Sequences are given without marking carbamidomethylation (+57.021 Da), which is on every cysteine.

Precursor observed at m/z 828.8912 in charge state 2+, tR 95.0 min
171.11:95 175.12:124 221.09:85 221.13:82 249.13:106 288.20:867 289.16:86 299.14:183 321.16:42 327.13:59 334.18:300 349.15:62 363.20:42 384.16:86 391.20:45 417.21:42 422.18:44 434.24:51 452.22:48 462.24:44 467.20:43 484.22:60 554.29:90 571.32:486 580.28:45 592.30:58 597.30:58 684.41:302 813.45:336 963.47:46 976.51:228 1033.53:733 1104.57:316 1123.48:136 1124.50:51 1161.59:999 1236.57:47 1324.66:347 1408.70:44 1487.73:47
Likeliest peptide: TFATLCELEAVSCR (prob. 90%)
Formula: C69H113N19O24S2 | Calculated monoisotopic mass: 1655.7647 Da | Explained intensity: 8% | Backbone bonds with an ion: 6 of 13 | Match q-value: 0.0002 | Neutral mass: 1655.768 Da | Residues whose order the peaks leave open: T1-T4, E7-E9, A10-V11, S12-C13
Assigned peaks:
| m/z | ion |
|---|---|
| 175.12 | y1 |
| 221.13 | a2 |
| 422.18 | y3 |
| 592.30 | y5 |
| 963.47 | y8 |
| 1123.48 | y9 |
| 1236.57 | y10 |
Likely co-fragmented peptide: GLYYGAGYELPADLR/2 at m/z 829.42, with b2 171.11, y2 288.20, b3 334.18, y5 571.32, y6 684.41, y7 813.45, y8 976.51, y9 1033.53, y10 1104.57, y11 1161.59, y12 1324.66, y13 1487.73

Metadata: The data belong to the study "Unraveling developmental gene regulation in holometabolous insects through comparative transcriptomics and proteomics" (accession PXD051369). Sample species: Bombyx mori. Recorded for this sample: material: whole animal; time: pupa, day 3 post-pupation; stage: pupa. Proteolysis: trypsin. The instrument was Orbitrap Exploris 480, and the fragmentation method was HCD.